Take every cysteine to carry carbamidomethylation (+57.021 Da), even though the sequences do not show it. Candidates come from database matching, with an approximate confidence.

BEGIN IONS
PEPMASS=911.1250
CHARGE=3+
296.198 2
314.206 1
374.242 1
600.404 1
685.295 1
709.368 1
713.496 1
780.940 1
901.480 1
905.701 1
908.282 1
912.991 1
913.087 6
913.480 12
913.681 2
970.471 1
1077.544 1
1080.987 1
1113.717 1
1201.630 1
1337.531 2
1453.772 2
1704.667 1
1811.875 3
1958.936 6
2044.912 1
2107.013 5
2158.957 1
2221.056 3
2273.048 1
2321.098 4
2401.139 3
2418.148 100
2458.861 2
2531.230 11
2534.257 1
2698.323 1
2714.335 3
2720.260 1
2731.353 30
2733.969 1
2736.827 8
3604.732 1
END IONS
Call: LSIPTNFFDDESHFHCALILNLK
Estimated confidence: strong
PTMs: only the fixed ones | Error: +2.0 ppm | Cleavages seen: 8 of 22 | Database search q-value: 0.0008 | From protein: Lymphocyte antigen 75 (Ly75, Q60767) | Residues: 1046-1068 | Species: Mus musculus | Stretches of unproven order: L1-S2, T5-F7, D9-A17, N21-K23
Fragment ions: 374.242 (y3); 600.404 (y5); 713.496 (y6); 1811.875 (y15); 1958.936 (y16); 2321.098 (y19); 2418.148 (y20); 2531.230 (y21); 314.206 (b3); 2401.139 (y20-NH3); 296.198 (b3-H2O); 2731.353 (parent)

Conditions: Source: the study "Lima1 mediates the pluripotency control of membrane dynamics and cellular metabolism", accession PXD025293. Organism(s): Mus musculus. Experimental condition: treatment: proximity-dependent biotinylation of Lima1 interactors; extract: anti-biotin antibody enrichment of biotinylated peptides. The protein sample was treated with trypsin for digestion. Measurements were performed with timsTOF Pro as the instrument. Charge deconvolution was applied to those fragments whose charge was readable.